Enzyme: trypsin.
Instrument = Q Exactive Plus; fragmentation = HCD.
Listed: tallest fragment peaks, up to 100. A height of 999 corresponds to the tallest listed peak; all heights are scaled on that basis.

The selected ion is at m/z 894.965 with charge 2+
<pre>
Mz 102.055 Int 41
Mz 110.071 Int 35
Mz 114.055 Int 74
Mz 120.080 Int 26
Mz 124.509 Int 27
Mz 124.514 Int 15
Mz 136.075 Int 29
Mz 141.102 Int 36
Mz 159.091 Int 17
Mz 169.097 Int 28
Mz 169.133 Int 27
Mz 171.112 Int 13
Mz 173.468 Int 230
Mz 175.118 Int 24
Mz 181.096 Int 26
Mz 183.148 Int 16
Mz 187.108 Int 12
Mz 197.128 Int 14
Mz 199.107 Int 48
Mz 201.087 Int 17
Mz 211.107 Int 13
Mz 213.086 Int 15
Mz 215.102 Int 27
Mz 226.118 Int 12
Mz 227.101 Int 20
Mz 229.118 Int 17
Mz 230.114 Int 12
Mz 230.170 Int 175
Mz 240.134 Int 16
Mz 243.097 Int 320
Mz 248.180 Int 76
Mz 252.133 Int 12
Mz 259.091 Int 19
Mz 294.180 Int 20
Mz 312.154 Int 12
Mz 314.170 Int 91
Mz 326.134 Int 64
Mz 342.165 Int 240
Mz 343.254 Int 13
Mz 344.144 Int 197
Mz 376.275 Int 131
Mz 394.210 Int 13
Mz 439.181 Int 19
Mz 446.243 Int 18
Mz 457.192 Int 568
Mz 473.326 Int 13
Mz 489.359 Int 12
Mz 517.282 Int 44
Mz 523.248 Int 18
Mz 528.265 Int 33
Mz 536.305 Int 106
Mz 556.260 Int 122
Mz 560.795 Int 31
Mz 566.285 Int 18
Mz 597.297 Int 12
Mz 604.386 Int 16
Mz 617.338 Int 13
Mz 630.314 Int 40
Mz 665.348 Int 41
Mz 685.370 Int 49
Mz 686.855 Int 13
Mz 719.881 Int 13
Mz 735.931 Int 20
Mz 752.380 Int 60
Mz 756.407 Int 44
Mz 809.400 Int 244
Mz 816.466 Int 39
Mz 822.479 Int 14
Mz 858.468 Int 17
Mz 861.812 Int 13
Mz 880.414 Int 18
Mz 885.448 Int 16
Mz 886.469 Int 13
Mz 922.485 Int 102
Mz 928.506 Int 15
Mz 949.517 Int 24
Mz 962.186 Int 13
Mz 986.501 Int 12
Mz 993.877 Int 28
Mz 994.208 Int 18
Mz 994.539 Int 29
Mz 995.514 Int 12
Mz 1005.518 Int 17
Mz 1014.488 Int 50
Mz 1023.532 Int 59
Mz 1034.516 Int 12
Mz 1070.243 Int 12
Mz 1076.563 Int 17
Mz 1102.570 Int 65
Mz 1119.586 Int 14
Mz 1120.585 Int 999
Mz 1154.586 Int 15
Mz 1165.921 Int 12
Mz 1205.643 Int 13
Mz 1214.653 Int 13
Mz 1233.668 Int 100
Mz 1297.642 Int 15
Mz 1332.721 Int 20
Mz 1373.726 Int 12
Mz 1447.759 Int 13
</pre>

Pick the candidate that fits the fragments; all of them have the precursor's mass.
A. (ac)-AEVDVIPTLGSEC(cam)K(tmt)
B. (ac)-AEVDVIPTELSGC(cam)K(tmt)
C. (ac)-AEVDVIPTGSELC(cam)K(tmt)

A. b and y ion matches: 17 for A, 15 for B and 15 for C.

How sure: very high, 99%
Interpreted peaks: 376.28 y1+ +K(tmt); 536.31 y2+ +C(cam); 665.35 y3+ +E; 752.38 y4+ +S; 809.40 y5+ +G; 922.49 y6+ +L; 1023.53 y7+ +T; 1120.59 y8+ +P; 560.80 y8++; 1233.67 y9+ +I; 617.34 y9++; 1447.76 y11+ +DV; 114.06 b1+ +(ac)-A; 243.10 b2+ +E; 342.17 b3+ +V; 457.19 b4+ +D; 556.26 b5+ +V; 1005.52 y7-H2O+; 1102.57 y8-H2O+; 439.18 b4-H2O+; 215.10 a2+; 314.17 a3+; 528.27 a5+; 171.11 LG internal; 181.10 PT-H2O internal; 199.11 PT internal; 211.11 EV-H2O internal; 229.12 EV internal; 326.13 EVD-H2O internal; 344.14 EVD internal; 102.06 immonium E; 230.17 intact tag